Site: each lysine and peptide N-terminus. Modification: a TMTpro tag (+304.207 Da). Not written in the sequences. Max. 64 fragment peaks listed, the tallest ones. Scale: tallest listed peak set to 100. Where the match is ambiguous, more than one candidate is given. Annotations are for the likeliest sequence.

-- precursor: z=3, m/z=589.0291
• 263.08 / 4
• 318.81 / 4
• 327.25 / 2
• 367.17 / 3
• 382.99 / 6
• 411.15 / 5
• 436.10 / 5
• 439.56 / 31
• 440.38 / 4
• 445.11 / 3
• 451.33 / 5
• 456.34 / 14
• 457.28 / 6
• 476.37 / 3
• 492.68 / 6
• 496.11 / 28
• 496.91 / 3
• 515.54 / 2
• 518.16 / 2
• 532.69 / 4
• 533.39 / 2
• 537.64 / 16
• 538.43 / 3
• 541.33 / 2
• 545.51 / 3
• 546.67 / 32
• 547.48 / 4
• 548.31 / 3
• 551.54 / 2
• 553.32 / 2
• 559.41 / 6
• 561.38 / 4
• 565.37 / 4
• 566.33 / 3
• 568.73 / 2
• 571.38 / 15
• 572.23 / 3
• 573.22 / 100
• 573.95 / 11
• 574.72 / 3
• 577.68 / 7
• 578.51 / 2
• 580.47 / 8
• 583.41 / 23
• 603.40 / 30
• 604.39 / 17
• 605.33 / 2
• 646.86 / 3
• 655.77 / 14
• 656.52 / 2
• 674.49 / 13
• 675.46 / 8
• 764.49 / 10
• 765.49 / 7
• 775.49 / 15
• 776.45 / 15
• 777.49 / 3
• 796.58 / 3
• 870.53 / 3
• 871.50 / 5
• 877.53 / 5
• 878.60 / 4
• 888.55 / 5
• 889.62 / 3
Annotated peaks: 439.56 is b5++; 456.34 is y4+; 496.11 is b6++; 537.64 is b7-H2O++; 546.67 is b7++; 573.22 is b8-H2O++; 583.41 is precursor-H2O+++; 603.40 is y5+; 655.77 is b9++; 674.49 is y6+; 764.49 is b4+; 765.49 is b4+ isotope; 775.49 is y7+; 877.53 is b5+; 888.55 is y8+; 889.62 is y8+ isotope
Proposed peptide: FLAQILTAFPALR - 99%
PTMs: only the fixed ones
Formula: C79[13C]7H138N18[15N]2O19
Calculated monoisotopic mass: 1764.0623 Da
Explained intensity: 61%
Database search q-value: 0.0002
Source protein: Gem-associated protein 4 (GEMIN4, P57678)
Location: 577-589
Species: Homo sapiens
Precursor neutral mass: 1764.065 Da

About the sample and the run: Source organism: Homo sapiens. Cleaved with trypsin. The mass spectrometer used was Orbitrap Fusion Lumos, with CID as the fragmentation method. Fragments were measured at unit resolution, so match them within 0.5 m/z.